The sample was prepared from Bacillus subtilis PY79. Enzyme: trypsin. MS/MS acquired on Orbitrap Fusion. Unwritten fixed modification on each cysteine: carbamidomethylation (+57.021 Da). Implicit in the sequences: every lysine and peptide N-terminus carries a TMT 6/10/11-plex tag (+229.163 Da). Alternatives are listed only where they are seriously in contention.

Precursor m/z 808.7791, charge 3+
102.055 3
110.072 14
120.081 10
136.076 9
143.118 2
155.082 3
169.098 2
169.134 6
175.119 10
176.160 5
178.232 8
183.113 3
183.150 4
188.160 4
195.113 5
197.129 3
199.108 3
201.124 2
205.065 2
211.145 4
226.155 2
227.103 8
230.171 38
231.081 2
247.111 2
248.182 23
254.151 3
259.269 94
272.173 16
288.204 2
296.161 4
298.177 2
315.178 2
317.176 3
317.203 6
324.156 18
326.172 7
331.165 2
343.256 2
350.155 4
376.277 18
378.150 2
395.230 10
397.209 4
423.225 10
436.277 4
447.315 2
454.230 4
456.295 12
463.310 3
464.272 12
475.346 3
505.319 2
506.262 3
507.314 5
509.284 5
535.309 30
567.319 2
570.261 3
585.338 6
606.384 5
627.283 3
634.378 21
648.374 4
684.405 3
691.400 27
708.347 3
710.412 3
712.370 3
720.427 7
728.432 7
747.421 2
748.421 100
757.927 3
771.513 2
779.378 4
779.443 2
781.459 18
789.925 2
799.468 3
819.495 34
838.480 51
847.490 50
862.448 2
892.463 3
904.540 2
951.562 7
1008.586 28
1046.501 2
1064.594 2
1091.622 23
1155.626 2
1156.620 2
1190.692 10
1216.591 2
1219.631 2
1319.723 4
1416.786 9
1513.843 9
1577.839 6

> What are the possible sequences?
SFAVGGVPPEVM[Oxidation]GIGPVEAIPR
Estimated probability: 0.99

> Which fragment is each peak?
175.119 is y1; 272.173 is y2; 456.295 is y4; 585.338 is y5; 684.405 is y6; 781.459 is y7; 838.480 is y8; 951.562 is y9; 1008.586 is y10; 1155.626 is y11; 1577.839 is y15; 317.203 is b1; 464.272 is b2; 535.309 is b3; 634.378 is b4; 691.400 is b5; 748.421 is b6; 847.490 is b7; 1091.622 is y11-CH4SO; 1190.692 is y12-CH4SO; 1416.786 is y14-CH4SO; 1513.843 is y15-CH4SO; 436.277 is a2; 507.314 is a3; 606.384 is a4; 720.427 is a6; 819.495 is a7; 155.082 is internal GP; 169.134 is internal VP-CO; 183.150 is internal IP-CO; 195.113 is internal PP; 197.129 is internal VP; 199.108 is internal PE-CO; 205.065 is internal M[Oxidation]G; 211.145 is internal IP; 227.103 is internal PE; 247.111 is internal VM[Oxidation]; 254.151 is internal GVP; 324.156 is internal PPE; 326.172 is internal PEV; 397.209 is internal PVEA; 423.225 is internal VPPE; 570.261 is internal PPEVM[Oxidation]; 627.283 is internal PPEVM[Oxidation]G; 102.055 is immonium E; 120.081 is immonium F; 230.171 is cleaved tag; 1156.620 is y11 isotope
Likely also present: EYADALYDSLGHSVLICDR/3 at m/z 809.40, with 708.347 is b4; 779.378 is b5; 862.448 is y7; 892.463 is b6